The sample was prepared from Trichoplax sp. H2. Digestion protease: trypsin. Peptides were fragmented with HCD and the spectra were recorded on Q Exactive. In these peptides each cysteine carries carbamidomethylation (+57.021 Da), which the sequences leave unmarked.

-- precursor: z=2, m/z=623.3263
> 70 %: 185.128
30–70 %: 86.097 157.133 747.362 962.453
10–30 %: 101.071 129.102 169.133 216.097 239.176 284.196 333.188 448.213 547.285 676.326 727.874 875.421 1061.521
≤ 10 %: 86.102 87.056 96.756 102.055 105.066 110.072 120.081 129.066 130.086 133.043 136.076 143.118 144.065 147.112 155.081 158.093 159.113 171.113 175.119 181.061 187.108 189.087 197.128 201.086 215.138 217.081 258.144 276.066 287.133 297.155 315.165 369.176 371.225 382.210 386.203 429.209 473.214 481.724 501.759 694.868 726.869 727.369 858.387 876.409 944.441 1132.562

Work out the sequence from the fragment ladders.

The neutral mass is 1244.638 Da for the 2+ precursor at m/z 623.3263.

Beginning at water plus a proton (19.018), read the y ions from the C-terminus:
y1 175.119: +156.101 = R
y3 333.188: +158.069 = a gap (could be A + S, or G + T, in either order)
y4 448.213: +115.025 = D
y5 547.285: +99.072 = V
y6 676.326: +129.041 = E
y7 747.362: +71.036 = A
y8 875.421: +128.059 = Q
y9 962.453: +87.032 = S
y10 1061.521: +99.068 = V
y11 1132.562: +71.041 = A
From the last y ion up to MH+: 113.08 = L/I

Reading the b ions from the N-terminus, with a proton (1.007) as the start:
b2 185.128: +184.121 = a gap (could be A + L/I, in either order)
b3 284.196: +99.068 = V
b4 371.225: +87.029 = S

Result: LAVSQAEVD[gap 158.069]R, incomplete where a mass is shown. Any L could be I.

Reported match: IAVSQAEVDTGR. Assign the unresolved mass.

- TG: calculated 158.069, observed 158.069
The whole peptide comes to 1244.636 Da, against 1244.638 measured.

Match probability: 99%
Peak assignments: 175.12 [y1], 333.19 [y3], 448.21 [y4], 547.29 [y5], 676.33 [y6], 747.36 [y7], 875.42 [y8], 962.45 [y9], 1061.52 [y10], 1132.56 [y11], 185.13 [b2], 284.20 [b3], 371.23 [b4], 158.09 [y1-NH3], 858.39 [y8-NH3], 429.21 [y8-H2O^2], 944.44 [y9-H2O], 473.21 [y9-NH3^2], 157.13 [a2], 143.12 [int. AV-CO], 159.11 [int. VS-CO], 171.11 [int. AV], 187.11 [int. VS], 189.09 [int. DT-CO], 201.09 [int. AE], 216.10 [int. SQ], 217.08 [int. DT], 258.14 [int. AVS], 287.13 [int. SQA], 297.16 [int. VSQ-H2O], 315.17 [int. VSQ], 386.20 [int. AVSQ], 86.10 [immonium L/I], 101.07 [immonium Q], 102.06 [immonium E]